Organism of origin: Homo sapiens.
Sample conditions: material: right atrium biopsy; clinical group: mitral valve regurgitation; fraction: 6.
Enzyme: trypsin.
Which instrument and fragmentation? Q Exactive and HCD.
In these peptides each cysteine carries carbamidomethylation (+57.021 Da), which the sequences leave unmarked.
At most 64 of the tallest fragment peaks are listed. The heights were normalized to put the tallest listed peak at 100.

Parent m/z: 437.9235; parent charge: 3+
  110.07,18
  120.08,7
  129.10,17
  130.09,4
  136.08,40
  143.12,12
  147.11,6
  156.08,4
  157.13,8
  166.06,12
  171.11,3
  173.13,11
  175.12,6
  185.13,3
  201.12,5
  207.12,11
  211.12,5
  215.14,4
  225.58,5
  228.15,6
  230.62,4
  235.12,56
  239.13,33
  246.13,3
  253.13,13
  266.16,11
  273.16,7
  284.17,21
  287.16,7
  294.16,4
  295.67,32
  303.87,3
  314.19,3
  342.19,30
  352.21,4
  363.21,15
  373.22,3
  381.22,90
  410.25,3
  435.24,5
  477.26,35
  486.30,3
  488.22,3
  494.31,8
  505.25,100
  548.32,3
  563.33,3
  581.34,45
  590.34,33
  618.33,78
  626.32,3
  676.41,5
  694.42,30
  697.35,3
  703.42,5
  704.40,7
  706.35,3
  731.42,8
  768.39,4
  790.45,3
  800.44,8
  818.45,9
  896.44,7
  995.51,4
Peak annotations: 147.11: y1, 284.17: y2, 381.22: y3, 494.31: y4, 581.34: y5, 694.42: y6, 228.15: b2, 342.19: b3, 505.25: b4, 253.13: b4++, 618.33: b5, 731.42: b6, 818.45: b7, 129.10: y1-H2O, 130.09: y1-NH3, 266.16: y2-H2O, 363.21: y3-H2O, 563.33: y5-H2O, 676.41: y6-H2O, 211.12: b2-NH3, 488.22: b4-NH3, 800.44: b7-H2O, 314.19: a3, 477.26: a4, 590.34: a5, 703.42: a6, 790.45: a7, 173.13: int(LS-CO), 201.12: int(LS), 207.12: int(PH-CO), 235.12: int(PH), 435.24: int(SLPH), 110.07: imm. H, 136.08: imm. Y
ID: ARNYLLSLPHK 99%
Chemical formula: C60H98N18O15
Precursor error: +2.1 ppm
Cleavages seen: 9 of 10
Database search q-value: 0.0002
Species: Homo sapiens
Precursor neutral mass: 1310.749 Da
Order not shown by the fragments: A1-R2